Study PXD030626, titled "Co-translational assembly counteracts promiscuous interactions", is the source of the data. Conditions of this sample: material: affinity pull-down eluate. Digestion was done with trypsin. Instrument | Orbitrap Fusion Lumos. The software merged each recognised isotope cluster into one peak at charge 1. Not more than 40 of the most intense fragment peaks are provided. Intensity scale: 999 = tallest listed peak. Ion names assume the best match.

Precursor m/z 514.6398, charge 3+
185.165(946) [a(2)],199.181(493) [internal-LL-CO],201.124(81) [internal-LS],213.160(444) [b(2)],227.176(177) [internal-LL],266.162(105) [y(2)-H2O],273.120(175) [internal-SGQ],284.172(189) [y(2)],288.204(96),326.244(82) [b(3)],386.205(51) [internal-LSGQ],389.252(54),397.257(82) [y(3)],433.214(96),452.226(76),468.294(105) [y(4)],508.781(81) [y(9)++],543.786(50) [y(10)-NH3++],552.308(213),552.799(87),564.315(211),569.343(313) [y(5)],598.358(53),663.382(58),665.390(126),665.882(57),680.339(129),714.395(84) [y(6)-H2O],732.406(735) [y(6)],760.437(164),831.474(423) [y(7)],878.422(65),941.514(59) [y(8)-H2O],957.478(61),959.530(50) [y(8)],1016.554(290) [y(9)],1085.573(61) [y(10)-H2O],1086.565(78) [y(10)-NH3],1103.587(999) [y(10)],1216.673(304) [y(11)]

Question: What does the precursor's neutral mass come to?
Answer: The expression (m/z − 1.00728) × 3 evaluates to 1540.898 Da.

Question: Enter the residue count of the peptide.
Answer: Residues: 14.

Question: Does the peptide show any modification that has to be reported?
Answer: No reportable modification.

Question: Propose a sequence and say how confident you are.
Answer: LVLLSGQVYTALHK
Confidence: 0.99
Other candidates: none in contention

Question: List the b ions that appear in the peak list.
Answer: b2 and b3.

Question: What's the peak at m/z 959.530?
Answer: You are looking at y(8) at m/z 959.530, which corresponds to the last 8 residues (QVYTALHK), charge 1+.